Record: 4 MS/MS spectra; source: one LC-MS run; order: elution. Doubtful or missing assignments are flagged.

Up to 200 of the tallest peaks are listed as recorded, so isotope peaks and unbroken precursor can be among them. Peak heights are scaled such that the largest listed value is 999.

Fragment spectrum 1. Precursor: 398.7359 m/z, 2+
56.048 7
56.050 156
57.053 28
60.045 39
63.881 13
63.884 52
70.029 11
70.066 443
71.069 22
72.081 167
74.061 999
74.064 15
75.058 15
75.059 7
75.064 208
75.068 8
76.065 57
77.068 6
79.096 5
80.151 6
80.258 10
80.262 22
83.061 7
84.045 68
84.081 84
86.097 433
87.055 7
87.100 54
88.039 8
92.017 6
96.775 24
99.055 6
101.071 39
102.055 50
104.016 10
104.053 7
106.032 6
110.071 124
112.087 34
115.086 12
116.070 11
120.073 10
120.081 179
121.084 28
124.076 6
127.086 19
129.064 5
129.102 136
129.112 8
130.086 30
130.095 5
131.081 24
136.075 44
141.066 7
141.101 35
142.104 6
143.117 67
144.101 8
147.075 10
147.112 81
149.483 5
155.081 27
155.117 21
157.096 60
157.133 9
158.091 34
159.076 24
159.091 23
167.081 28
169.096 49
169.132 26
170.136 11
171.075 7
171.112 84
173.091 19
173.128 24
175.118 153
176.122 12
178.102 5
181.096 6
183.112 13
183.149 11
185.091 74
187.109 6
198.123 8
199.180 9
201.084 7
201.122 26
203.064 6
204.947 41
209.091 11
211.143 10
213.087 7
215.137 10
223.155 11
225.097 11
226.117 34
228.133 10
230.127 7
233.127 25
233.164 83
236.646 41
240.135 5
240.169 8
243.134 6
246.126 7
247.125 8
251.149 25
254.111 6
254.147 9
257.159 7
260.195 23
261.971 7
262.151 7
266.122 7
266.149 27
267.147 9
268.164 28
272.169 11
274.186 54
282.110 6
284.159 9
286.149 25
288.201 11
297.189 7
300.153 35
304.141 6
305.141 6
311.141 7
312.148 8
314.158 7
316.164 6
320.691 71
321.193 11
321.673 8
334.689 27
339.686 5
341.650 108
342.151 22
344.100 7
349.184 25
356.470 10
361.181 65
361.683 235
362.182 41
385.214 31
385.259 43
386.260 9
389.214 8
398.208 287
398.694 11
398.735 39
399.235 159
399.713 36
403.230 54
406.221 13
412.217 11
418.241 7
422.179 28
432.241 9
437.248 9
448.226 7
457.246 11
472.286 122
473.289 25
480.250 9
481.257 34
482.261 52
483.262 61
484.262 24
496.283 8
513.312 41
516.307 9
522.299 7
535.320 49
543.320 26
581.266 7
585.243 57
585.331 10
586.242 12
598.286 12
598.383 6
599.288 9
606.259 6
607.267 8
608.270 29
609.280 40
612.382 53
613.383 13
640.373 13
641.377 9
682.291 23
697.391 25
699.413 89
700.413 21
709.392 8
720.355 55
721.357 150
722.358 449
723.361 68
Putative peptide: PSVQPLR
Match probability: 0.90
PTMs: none
Share of listed intensity explained: 24%
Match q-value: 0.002
Peptide ends: one end was not made by the enzyme
Interpreted peaks: immonium S (60.045) | immonium P (70.066) | immonium P isotope (71.069) | immonium V (72.081) | immonium Q-NH3 (84.045) | immonium L/I (86.097) | immonium L/I isotope (87.100) | immonium Q (101.071) | immonium R-NH3 (112.087) | immonium R (129.112) | a2 (157.096) | y1-NH3 (158.091) | b2-H2O (167.081) | y1 (175.118) | y1 isotope (176.122) | b2 (185.091) | y4++ (257.159) | b3-H2O (266.149) | b3 (284.159) | y2 (288.201) | y3 (385.259) | y3 isotope (386.260) | precursor++ (398.735) | b4 (412.217) | y4-NH3 (496.283) | y4 (513.312) | y5 (612.382) | y5 isotope (613.383) | y6 (699.413) | y6 isotope (700.413)

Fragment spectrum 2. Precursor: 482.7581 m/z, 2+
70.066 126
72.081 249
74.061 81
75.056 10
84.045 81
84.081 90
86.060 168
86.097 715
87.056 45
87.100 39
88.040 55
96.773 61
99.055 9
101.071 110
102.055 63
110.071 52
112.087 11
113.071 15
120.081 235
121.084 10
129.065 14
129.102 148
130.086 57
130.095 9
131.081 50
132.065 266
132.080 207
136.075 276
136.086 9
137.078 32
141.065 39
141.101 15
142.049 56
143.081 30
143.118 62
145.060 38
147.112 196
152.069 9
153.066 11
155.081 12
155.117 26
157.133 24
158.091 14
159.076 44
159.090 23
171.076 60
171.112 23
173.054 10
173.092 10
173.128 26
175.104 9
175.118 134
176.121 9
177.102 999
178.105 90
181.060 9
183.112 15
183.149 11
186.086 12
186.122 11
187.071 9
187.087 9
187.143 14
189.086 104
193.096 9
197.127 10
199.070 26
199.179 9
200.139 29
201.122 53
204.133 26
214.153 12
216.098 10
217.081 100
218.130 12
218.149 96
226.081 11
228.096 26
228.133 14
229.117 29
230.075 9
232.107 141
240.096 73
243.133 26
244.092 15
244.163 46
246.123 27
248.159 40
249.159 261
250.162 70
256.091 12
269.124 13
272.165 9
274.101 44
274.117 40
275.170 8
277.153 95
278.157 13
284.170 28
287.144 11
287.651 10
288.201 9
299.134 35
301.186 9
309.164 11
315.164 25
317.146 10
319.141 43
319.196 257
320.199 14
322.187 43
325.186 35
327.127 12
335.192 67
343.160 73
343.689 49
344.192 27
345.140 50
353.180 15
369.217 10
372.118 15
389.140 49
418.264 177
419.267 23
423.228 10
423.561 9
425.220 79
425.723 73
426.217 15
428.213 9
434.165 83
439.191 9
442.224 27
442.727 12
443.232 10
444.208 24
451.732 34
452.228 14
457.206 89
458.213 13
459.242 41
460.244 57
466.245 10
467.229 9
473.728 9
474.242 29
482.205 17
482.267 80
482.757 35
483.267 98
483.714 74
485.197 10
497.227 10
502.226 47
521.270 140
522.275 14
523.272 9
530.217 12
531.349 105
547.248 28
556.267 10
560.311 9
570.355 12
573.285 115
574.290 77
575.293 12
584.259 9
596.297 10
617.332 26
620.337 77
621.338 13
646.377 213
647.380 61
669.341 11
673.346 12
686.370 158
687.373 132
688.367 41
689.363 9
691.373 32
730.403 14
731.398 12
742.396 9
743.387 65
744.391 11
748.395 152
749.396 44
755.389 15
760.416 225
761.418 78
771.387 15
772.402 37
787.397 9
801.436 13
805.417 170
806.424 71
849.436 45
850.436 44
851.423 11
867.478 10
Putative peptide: [Carbamidomethyl]-FNDLVTAK
Match probability: 0.90
PTMs: carbamidomethylation on the N-terminus
Share of listed intensity explained: 42%
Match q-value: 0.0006
Interpreted peaks: immonium V (72.081) | immonium T (74.061) | immonium K-NH3 (84.081) | immonium L/I (86.097) | immonium N (87.056) | immonium L/I isotope (87.100) | immonium D (88.040) | immonium F (120.081) | immonium F isotope (121.084) | y1-H2O (129.102) | y1-NH3 (130.086) | y1 (147.112) | int. TA-H2O (155.081) | int. TA (173.092) | a1 (177.102) | a1 isotope (178.105) | y2-H2O (200.139) | y2-NH3 (201.122) | y2 (218.149) | int. DL (229.117) | int. ND (230.075) | y3-H2O (301.186) | b2 (319.141) | y3 (319.196) | y3 isotope (320.199) | int. NDL (343.160) | y4 (418.264) | y4 isotope (419.267) | b3 (434.165) | precursor-NH3++ (474.242) | precursor++ (482.757) | b4-NH3 (530.217) | y5 (531.349) | b4 (547.248) | y6 (646.377) | y6 isotope (647.380) | y7-NH3 (743.387) | y7-NH3 isotope (744.391) | y7 (760.416) | y7 isotope (761.418)

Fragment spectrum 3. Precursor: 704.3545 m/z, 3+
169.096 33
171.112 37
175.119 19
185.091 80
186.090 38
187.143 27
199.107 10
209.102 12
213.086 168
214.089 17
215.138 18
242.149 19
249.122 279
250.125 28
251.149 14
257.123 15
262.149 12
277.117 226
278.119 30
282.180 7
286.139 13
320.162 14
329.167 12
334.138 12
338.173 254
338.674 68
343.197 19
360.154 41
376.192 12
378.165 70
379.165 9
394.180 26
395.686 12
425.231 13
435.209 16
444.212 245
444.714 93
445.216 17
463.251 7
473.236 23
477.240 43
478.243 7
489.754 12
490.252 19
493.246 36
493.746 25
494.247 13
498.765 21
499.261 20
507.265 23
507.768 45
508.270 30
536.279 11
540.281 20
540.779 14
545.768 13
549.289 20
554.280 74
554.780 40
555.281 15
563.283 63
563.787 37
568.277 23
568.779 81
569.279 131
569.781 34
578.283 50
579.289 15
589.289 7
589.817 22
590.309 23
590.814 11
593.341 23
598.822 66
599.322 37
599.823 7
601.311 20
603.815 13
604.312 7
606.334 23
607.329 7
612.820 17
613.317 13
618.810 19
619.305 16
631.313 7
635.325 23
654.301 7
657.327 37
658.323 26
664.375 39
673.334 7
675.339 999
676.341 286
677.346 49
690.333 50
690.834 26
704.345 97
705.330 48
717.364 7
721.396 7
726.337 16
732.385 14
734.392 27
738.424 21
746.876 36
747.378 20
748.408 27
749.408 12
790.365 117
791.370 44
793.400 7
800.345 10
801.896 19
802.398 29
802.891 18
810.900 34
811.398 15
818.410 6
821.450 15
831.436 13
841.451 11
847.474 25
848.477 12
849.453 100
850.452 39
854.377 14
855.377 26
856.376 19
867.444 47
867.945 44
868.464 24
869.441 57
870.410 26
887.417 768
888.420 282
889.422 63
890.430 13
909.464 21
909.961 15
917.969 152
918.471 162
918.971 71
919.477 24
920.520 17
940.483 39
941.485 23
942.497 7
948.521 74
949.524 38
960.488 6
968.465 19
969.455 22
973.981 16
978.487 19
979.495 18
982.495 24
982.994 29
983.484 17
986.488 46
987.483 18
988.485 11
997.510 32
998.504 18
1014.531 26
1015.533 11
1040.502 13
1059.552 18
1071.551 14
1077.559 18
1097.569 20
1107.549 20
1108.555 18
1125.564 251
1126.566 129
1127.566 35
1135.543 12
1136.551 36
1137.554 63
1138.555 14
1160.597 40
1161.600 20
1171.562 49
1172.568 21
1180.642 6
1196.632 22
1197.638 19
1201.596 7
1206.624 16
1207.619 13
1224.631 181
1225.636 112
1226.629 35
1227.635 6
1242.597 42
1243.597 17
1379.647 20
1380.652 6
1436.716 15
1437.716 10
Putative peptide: FETLQLHAGQVADPVTNS[Formyl]R
Match probability: 0.25
Runners-up: FETLQLHAGQVADPVT[Formyl]NSR (confidence 0.15)
The peaks do not settle the modification site.
Interpreted peaks under the best match: int. VA (171.112) | y1 (175.119) | int. DP-CO (185.091) | int. TL-CO (187.143) | int. HA (209.102) | int. DP (213.086) | int. DP isotope (214.089) | int. TL (215.138) | int. LQ (242.149) | a2 (249.122) | a2 isotope (250.125) | int. LH (251.149) | int. AGQ (257.123) | b2 (277.117) | b2 isotope (278.119) | int. VAD (286.139) | int. TLQ (343.197) | b3-H2O (360.154) | b3 (378.165) | b3 isotope (379.165) | int. HAGQ (394.180) | y8-H2O++ (435.209) | y8++ (444.212) | y8++ isotope (444.714) | y8++ 2nd isotope (445.216) | b4-H2O (473.236) | b9-H2O++ (490.252) | b9++ (499.261) | b10-H2O++ (554.280) | b10-H2O++ isotope (554.780) | b10-H2O++ 2nd isotope (555.281) | b10++ (563.283) | b10++ isotope (563.787) | b11-H2O++ (603.815) | b11-H2O++ isotope (604.312) | b11++ (612.820) | b11++ isotope (613.317) | y13++ (690.333) | y13++ isotope (690.834) | b6 (732.385) | y14++ (746.876) | y14++ isotope (747.378) | y15-H2O++ (801.896) | y15-NH3++ (802.398) | y15++ (810.900) | y15++ isotope (811.398) | a7 (841.451) | y16++ (867.444) | y16++ isotope (867.945) | b7 (869.441) | y8 (887.417) | y8 isotope (888.420) | y8 2nd isotope (889.422) | y8 3rd isotope (890.430) | y17-NH3++ (909.464) | y17-NH3++ isotope (909.961) | y17++ (917.969) | y17++ isotope (918.471) | y17++ 2nd isotope (918.971) | y17++ 3rd isotope (919.477) | b8 (940.483) | b8 isotope (941.485) | y9-H2O (968.465) | y9-NH3 (969.455) | y18-NH3++ (973.981) | y18++ (982.495) | y18++ isotope (982.994) | y9 (986.488) | y9 isotope (987.483) | y9 2nd isotope (988.485) | b9 (997.510) | a10 (1097.569) | b10-H2O (1107.549) | b10-H2O isotope (1108.555) | b10 (1125.564) | b10 isotope (1126.566) | b10 2nd isotope (1127.566) | y11 (1171.562) | y11 isotope (1172.568) | a11 (1196.632) | a11 isotope (1197.638) | b11-H2O (1206.624) | b11-H2O isotope (1207.619) | b11 (1224.631) | b11 isotope (1225.636) | b11 2nd isotope (1226.629) | b11 3rd isotope (1227.635) | y12 (1242.597) | y12 isotope (1243.597) | y13 (1379.647) | y13 isotope (1380.652)

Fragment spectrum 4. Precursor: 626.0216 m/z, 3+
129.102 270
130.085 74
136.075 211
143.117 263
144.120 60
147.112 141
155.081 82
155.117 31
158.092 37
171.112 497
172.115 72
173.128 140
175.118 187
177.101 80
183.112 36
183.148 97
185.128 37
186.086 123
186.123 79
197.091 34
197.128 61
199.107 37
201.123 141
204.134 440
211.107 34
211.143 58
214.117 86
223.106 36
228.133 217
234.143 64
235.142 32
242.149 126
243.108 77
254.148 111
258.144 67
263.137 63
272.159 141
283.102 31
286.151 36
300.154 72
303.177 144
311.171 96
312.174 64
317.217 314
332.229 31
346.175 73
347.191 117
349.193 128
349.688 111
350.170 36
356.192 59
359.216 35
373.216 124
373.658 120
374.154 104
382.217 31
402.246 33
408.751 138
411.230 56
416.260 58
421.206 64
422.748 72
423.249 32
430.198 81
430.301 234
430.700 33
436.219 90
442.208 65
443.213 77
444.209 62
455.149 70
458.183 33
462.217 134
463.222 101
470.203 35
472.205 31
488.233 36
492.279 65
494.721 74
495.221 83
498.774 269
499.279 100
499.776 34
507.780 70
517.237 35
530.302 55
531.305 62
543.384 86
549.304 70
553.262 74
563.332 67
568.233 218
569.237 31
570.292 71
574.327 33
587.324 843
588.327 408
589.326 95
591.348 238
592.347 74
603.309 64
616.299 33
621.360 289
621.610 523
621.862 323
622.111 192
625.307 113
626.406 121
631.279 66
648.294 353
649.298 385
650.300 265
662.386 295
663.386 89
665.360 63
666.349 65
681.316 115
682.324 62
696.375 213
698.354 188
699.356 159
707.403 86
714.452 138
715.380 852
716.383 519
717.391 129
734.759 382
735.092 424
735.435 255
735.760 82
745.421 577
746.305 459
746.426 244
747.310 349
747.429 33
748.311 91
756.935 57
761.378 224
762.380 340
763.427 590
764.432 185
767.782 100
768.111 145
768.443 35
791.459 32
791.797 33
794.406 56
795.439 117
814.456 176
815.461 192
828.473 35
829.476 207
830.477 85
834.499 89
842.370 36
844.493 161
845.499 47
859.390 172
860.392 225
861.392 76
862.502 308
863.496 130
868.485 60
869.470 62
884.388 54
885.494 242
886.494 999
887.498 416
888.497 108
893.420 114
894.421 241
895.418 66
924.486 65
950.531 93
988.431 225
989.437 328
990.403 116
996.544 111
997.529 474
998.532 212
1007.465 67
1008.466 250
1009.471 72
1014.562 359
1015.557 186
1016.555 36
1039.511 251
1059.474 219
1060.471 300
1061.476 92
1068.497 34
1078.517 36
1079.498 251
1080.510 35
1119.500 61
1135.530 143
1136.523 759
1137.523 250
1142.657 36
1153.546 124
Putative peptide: KLSYVATVQGN[Deamidated]GNLLIGK
Match probability: 0.98
PTMs: deamidation on N11
Share of listed intensity explained: 29%
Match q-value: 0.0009
Interpreted peaks: y1-H2O (129.102) | y1-NH3 (130.085) | immonium Y (136.075) | y1 (147.112) | y2-H2O (186.123) | y2 (204.134) | int. VAT-H2O (254.148) | int. VAT (272.159) | y3 (317.217) | int. SYV (350.170) | b7-H2O++ (373.216) | b7++ (382.217) | int. SYVA (421.206) | b8-H2O++ (422.748) | b8-H2O++ isotope (423.249) | y4 (430.301) | b4 (492.279) | y10++ (507.780) | y5 (543.384) | b5-NH3 (574.327) | b5 (591.348) | b5 isotope (592.347) | b6 (662.386) | b6 isotope (663.386) | y7 (714.452) | a7 (735.435) | b7-H2O (745.421) | b7-H2O isotope (746.426) | b7-H2O 2nd isotope (747.429) | b7 (763.427) | b7 isotope (764.432) | y8 (829.476) | y8 isotope (830.477) | b8-H2O (844.493) | b8-H2O isotope (845.499) | b8 (862.502) | y9-NH3 (869.470) | y9 (886.494) | y9 isotope (887.498) | y9 2nd isotope (888.497) | y10-NH3 (997.529) | y10-NH3 isotope (998.532) | y10 (1014.562)

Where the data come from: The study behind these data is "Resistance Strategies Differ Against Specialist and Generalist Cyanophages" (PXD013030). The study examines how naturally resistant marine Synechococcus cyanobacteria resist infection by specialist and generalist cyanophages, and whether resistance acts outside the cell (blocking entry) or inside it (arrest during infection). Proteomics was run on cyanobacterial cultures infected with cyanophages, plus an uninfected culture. Sample conditions: organism: Synechococcus; treatment: cyanophage infection. The digesting enzyme was trypsin. Fragmentation: HCD; instrument: Q Exactive.